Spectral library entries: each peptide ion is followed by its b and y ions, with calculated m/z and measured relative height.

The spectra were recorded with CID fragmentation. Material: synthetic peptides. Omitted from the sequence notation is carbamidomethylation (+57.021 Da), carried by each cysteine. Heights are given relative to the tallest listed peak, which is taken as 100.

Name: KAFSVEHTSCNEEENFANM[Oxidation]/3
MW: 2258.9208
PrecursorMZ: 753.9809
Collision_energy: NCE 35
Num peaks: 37
280.10 11 y2
347.21 1 b3
351.13 6 y3
400.21 7 b7^2
434.24 1 b4
450.73 1 b8^2
494.25 1 b9^2
498.20 7 y4
533.31 5 b5
574.26 2 b10^2
612.24 4 y5
631.29 3 b11^2
662.35 5 b6
695.81 7 b12^2
741.29 3 y6
760.33 3 b13^2
799.41 1 b7
799.80 1 y13^2
824.85 17 b14^2
864.32 2 y14^2
870.33 3 y7
881.87 25 b15^2
900.46 1 b8
913.85 1 y15^2
955.40 61 b16^2
957.37 5 y16^2
987.49 1 b9
990.92 100 b17^2
999.37 2 y8
1030.90 2 y17^2
1047.94 68 b18^2
1066.42 2 y18^2
1113.42 1 y9
1147.52 1 b10
1261.56 1 b11
1273.45 1 y10
1461.53 1 y12

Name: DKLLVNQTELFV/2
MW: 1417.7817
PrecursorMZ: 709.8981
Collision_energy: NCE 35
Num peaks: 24
244.13 2 b2
265.15 25 y2
342.21 1 b6^2
357.21 3 b3
378.24 5 y3
470.30 13 b4
507.28 3 y4
521.28 3 b9^2
569.37 80 b5
577.82 19 b10^2
608.33 7 y5
651.36 100 b11^2
652.38 2 y11^2
683.41 7 b6
736.39 5 y6
811.47 9 b7
850.43 52 y7
912.51 6 b8
949.50 15 y8
1041.56 18 b9
1062.58 4 y9
1154.64 59 b10
1175.67 4 y10
1301.71 3 b11

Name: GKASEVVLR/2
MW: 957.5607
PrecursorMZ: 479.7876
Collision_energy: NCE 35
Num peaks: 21
175.12 5 y1
186.12 31 b2
237.12 1 b5^2
257.16 9 b3
288.20 8 y2
308.19 1 y5^2
336.19 1 b7^2
344.19 5 b4
387.23 11 y7^2
387.27 11 y3
392.73 1 b8^2
451.28 15 y8^2
473.24 10 b5
486.34 17 y4
572.30 6 b6
615.38 16 y5
671.37 5 b7
702.41 48 y6
773.45 100 y7
784.46 6 b8
901.55 1 y8

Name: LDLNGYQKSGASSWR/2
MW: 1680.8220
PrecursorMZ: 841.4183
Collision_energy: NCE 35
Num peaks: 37
342.20 1 b3
361.20 2 y2
439.73 1 y8^2
448.23 3 y3
456.25 1 b4
503.76 1 y9^2
510.26 1 b9^2
513.27 1 b5
535.26 10 y4
574.29 1 b11^2
585.29 2 y10^2
606.30 4 y5
613.80 5 y11^2
617.81 1 b12^2
661.32 1 b13^2
663.32 14 y6
670.82 13 y12^2
676.33 4 b6
727.36 100 y13^2
750.35 34 y7
754.36 2 b14^2
784.88 8 y14^2
804.39 5 b7
878.45 19 y8
932.48 3 b8
1006.51 18 y9
1019.52 4 b9
1076.54 2 b10
1147.57 3 b11
1169.57 6 y10
1226.59 8 y11
1234.61 1 b12
1321.64 1 b13
1340.63 2 y12
1453.72 1 y13
1507.72 2 b14
1568.75 1 y14